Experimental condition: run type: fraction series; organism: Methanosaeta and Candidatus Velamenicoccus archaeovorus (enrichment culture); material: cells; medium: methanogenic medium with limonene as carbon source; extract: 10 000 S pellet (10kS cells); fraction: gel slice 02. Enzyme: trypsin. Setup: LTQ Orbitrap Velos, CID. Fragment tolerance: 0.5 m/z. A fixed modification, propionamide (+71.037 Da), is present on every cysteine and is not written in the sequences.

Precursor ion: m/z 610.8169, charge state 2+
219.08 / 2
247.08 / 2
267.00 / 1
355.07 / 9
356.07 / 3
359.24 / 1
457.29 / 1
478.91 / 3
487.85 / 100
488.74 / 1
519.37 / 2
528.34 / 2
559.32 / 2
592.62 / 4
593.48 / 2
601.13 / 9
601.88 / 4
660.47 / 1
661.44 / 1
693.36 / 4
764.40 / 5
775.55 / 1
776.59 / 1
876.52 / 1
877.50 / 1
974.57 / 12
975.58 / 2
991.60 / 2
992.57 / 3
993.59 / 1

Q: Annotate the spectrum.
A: 519.37: y5 | 693.36: y7 +SS | 764.40: y8 +A | 974.57: y10 +PI | 487.85: y10 2+ | 247.08: b2 +FV | 457.29: b4 +PI | 528.34: b5 +A | 478.91: y10-H2O 2+

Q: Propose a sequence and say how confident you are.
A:
- FVPIASSGDTAR (99%)